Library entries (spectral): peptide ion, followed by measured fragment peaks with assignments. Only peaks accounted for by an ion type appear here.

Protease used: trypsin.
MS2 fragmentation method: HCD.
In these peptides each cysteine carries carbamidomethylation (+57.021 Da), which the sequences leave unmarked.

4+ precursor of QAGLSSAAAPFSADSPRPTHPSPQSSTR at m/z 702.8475
159.076	146 internal-SA
172.108	115 a2+
183.076	101 b2-NH3+
185.091	78 internal-SP
200.103	233 b2+
217.133	171 internal-PF-CO
230.113	113 internal-SAA
239.113	79 b3-H2O+
240.098	84 b3-NH3+
245.128	74 internal-PF
257.124	131 b3+
338.174	103 y6++
430.216	156 y8++
440.215	87 b5-NH3+
668.333	99 b8-H2O+
675.339	197 y6+
684.666	584 y19+++
698.344	666 precursor-H2O++++
698.594	1000 precursor-NH3++++
698.845	669 precursor-NH3++++ M+1
708.347	207 y20+++
724.371	84 y13++
755.705	75 y22+++
762.372	83 y7+
767.886	269 y14++
784.714	191 y23+++
813.724	245 y24+++
825.399	123 y15++
859.422	184 y8+
860.922	91 y16++
861.418	122 y16++ M+1
870.420	84 y26+++
904.439	302 y17++
977.969	125 y18++
978.472	201 y9-H2O+
1017.989	90 y19-NH3++
1026.495	606 y19++
1062.018	104 y20++
1062.514	203 y20++ M+1
1097.531	80 y10+
1194.581	127 y11+
How sure: very high